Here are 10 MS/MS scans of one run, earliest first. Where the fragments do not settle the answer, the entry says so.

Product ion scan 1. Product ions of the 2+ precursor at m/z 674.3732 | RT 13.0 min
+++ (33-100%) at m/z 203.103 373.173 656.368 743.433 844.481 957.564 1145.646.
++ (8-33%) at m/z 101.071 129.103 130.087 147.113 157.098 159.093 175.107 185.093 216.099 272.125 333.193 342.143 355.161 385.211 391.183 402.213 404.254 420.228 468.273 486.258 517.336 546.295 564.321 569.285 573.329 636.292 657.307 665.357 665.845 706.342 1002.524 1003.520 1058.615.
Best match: TTSTITPELKEK (prob. 99%)
Annotated peaks: 147.113 = y1+, 404.254 = y3+, 517.336 = y4+, 743.433 = y6+, 844.481 = y7+, 957.564 = y8+, 1058.615 = y9+, 1145.646 = y10+, 573.329 = y10++, 203.103 = b2+, 391.183 = b4+, 129.103 = y1-H2O+, 130.087 = y1-NH3+, 564.321 = y10-H2O++, 185.093 = b2-H2O+, 272.125 = b3-H2O+, 373.173 = b4-H2O+, 486.258 = b5-H2O+, 175.107 = a2+

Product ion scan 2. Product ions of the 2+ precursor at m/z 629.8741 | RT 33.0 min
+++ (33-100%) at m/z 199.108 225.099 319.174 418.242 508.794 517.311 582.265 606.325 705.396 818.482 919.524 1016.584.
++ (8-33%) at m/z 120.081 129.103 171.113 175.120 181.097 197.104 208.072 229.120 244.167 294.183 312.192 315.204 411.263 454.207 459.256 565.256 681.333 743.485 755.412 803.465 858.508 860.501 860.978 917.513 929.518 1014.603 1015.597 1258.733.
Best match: AGIPTLVFGSAPK isolated at M+1 (prob. 99%)
Annotated peaks: 244.167 = y2+, 315.204 = y3+, 459.256 = y5+, 606.325 = y6+, 705.396 = y7+, 818.482 = y8+, 919.524 = y9+, 1016.584 = y10+, 508.794 = y10++, 129.103 = y1-H2O+, 171.113 = internal-GI, 181.097 = internal-PT-H2O, 199.108 = internal-PT, 294.183 = internal-IPT-H2O, 312.192 = internal-IPT, 411.263 = internal-PTLV, 120.081 = imm. F

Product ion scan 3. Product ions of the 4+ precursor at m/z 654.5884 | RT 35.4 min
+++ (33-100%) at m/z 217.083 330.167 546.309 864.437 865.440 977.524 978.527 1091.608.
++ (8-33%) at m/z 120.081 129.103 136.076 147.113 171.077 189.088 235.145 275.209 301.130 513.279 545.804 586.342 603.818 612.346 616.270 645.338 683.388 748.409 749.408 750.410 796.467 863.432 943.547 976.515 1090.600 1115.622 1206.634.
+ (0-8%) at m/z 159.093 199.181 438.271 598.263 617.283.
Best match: YHDVTPGSQITWNTAFLAVTGAHK isolated at M+1 (prob. 85%); or something unlisted (prob. 15%)
Annotated peaks: 147.113 = y1+, 513.279 = y5+, 612.346 = y6+, 683.388 = y7+, 796.467 = y8+, 943.547 = y9+, 1115.622 = y11+, 301.130 = b2+, 616.270 = b5+, 129.103 = y1-H2O+, 598.263 = b5-H2O+, 120.081 = imm. F, 136.076 = imm. Y, 159.093 = imm. W

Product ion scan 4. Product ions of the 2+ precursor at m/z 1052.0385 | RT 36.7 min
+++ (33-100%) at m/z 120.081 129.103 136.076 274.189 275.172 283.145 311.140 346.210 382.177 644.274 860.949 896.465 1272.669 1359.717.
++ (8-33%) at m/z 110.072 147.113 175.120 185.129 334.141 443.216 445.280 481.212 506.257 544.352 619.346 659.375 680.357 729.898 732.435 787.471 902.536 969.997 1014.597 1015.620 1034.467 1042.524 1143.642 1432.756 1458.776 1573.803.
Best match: YFAFDVSEENLKDVVAGAK isolated at M+1 (prob. 99%)
Annotated peaks: 147.113 = y1+, 275.172 = y3+, 346.210 = y4+, 445.280 = y5+, 544.352 = y6+, 659.375 = y7+, 787.471 = y8+, 1014.597 = y10+, 1143.642 = y11+, 1272.669 = y12+, 1359.717 = y13+, 680.357 = y13++, 1458.776 = y14+, 729.898 = y14++, 1573.803 = y15+, 860.949 = y16++, 896.465 = y17++, 969.997 = y18++, 311.140 = b2+, 382.177 = b3+, 644.274 = b5+, 129.103 = y1-H2O+, 283.145 = a2+, 1042.524 = parent-H2O++, 334.141 = internal-AFD, 481.212 = internal-FAFD, 120.081 = imm. F, 136.076 = imm. Y

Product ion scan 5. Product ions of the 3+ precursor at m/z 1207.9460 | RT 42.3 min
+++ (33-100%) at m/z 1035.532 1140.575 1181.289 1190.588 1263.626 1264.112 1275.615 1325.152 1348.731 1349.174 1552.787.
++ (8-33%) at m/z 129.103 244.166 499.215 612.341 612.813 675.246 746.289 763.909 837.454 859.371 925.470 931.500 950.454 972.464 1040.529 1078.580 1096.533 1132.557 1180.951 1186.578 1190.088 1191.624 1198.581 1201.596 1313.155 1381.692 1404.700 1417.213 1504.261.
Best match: ATGGETPPTIAVFPSDHMLGDIPRWQAALDEATR isolated at M+1 (prob. 60%); or something unlisted (prob. 40%)
Annotated peaks: 763.909 = y13++, 1040.529 = y18++, 1190.088 = y21++, 1263.626 = y22++, 1313.155 = y23++, 1504.261 = y27++, 1552.787 = y28++, 925.470 = b10+, 1132.557 = y20-H2O++, 499.215 = b6-H2O+, 1201.596 = parent-H2O+++, 1190.588 = y21++ isotope

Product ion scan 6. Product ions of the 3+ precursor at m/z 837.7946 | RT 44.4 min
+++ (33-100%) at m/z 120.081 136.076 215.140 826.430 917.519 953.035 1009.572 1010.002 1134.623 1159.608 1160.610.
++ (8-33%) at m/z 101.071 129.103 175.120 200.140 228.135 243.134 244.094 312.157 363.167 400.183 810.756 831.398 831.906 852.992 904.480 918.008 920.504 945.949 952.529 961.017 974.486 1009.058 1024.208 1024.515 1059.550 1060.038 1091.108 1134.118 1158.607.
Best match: ELSYLAEDLAEVYIKKDLAAVR isolated at M+2 (prob. 60%); or something unlisted (prob. 40%)
Annotated peaks: 175.120 = y1+, 952.529 = y17++, 1134.118 = y20++, 243.134 = b2+, 312.157 = b3-H2O+, 1159.608 = b21-NH3++, 215.140 = a2+, 136.076 = imm. Y, 953.035 = y17++ isotope, 1134.623 = y20++ isotope

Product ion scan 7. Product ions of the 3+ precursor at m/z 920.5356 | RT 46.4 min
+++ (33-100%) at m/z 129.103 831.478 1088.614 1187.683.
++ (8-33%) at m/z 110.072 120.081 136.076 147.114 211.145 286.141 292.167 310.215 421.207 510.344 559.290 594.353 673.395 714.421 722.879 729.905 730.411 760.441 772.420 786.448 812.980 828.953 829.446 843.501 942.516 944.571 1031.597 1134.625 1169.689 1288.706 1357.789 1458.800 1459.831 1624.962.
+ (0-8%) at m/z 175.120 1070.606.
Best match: YKEPLVISGFPGIGLVGSIASYHLLK isolated at M+1 (prob. 99%)
Annotated peaks: 147.114 = y1+, 510.344 = y4+, 760.441 = y6+, 831.478 = y7+, 944.571 = y8+, 1031.597 = y9+, 1088.614 = y10+, 1187.683 = y11+, 594.353 = y11++, 1357.789 = y13+, 1624.962 = y16+, 812.980 = y16++, 1169.689 = y23++, 292.167 = b2+, 421.207 = b3+, 730.411 = b6+, 843.501 = b7+, 1134.625 = b10+, 1288.706 = b12+, 1458.800 = b14+, 729.905 = b14++, 786.448 = b15++, 129.103 = y1-H2O+, 1070.606 = y10-H2O+, 211.145 = internal-PL, 310.215 = internal-PLV, 110.072 = imm. H, 120.081 = imm. F, 136.076 = imm. Y

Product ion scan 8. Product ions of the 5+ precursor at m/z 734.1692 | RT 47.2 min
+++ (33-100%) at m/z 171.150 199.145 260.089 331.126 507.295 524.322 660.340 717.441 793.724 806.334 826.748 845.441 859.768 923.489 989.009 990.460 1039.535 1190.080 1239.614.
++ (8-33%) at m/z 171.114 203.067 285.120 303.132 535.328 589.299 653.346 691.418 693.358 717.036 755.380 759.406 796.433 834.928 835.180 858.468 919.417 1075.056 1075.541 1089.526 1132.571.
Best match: SDGAPTYNLAVVVDDATMGVTHVLRGDDHLSNTPK isolated at M+1 (prob. 99%)
Annotated peaks: 796.433 = y7+, 1239.614 = y11+, 845.441 = y15++, 923.489 = y17++, 989.009 = y18++, 1039.535 = y19++, 693.358 = y19+++, 1075.056 = y20++, 717.036 = y20+++, 1132.571 = y21++, 755.380 = y21+++, 1190.080 = y22++, 793.724 = y22+++, 826.748 = y23+++, 859.768 = y24+++, 203.067 = b2+, 260.089 = b3+, 331.126 = b4+, 806.334 = b8+, 919.417 = b9+, 990.460 = b10+, 1089.526 = b11+, 303.132 = a4+, 171.114 = internal-AV, 171.150 = internal-VV-CO, 199.145 = internal-VV, 589.299 = internal-PTYNL, 660.340 = internal-PTYNLA

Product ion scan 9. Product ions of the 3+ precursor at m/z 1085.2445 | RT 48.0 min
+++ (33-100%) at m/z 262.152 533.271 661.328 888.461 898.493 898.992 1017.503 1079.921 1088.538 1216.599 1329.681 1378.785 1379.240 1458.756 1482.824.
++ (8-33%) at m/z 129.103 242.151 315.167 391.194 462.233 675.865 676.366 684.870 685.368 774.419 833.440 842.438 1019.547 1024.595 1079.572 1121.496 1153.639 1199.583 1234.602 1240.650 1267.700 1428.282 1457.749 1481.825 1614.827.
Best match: ASLGALQNRLENTISNLQIQAENLQAAESR isolated at M+1 (prob. 55%); or ASLGALQNRLENTISN[+0.9840]LQIQAENLQAAESR (prob. 40%)
Either deamidation, or the instrument picked a heavier isotope.
Annotated peaks, taking the likeliest candidate: 262.152 = y2+, 391.194 = y3+, 462.233 = y4+, 533.271 = y5+, 661.328 = y6+, 774.419 = y7+, 888.461 = y8+, 1017.503 = y9+, 1088.538 = y10+, 1216.599 = y11+, 1329.681 = y12+, 1457.749 = y13+, 1024.595 = b10+, 1153.639 = b11+, 684.870 = b13++, 1481.825 = b14+, 898.493 = b17++, 1199.583 = y11-NH3+, 1240.650 = y22-H2O++, 675.865 = b13-H2O++, 833.440 = b16-NH3++, 242.151 = internal-LQ, 315.167 = internal-ISN, 676.366 = b13-H2O++ isotope, 685.368 = b13++ isotope, 898.992 = b17++ isotope, 1458.756 = y13+ isotope, 1482.824 = b14+ isotope

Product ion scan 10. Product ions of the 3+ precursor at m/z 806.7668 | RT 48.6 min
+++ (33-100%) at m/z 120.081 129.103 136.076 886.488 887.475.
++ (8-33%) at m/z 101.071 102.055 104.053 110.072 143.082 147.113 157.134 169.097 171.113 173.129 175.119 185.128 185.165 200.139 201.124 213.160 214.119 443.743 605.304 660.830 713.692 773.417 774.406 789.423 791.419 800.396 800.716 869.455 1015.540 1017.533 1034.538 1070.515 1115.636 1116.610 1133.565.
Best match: AIVVVHLYGYVADMPAIMDLAR isolated at M+1 (prob. 90%)
Annotated peaks: 175.119 = y1+, 605.304 = y5+, 789.423 = y7+, 886.488 = y8+, 443.743 = y8++, 1017.533 = y9+, 185.128 = b2+, 1115.636 = b10+, 869.455 = y8-NH3+, 157.134 = a2+, 104.053 = imm. M, 110.072 = imm. H, 136.076 = imm. Y

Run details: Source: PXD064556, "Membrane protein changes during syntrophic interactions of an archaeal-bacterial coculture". Species in the dataset: Nitratidesulfovibrio vulgaris str. Hildenborough and Methanococcus maripaludis S2. Sample conditions: material: whole cells; medium: CCMA medium, anaerobic, 37 °C; time: stationary phase. The protein sample was treated with trypsin for digestion. Acquisition details: instrument Orbitrap Exploris 480, fragmentation HCD.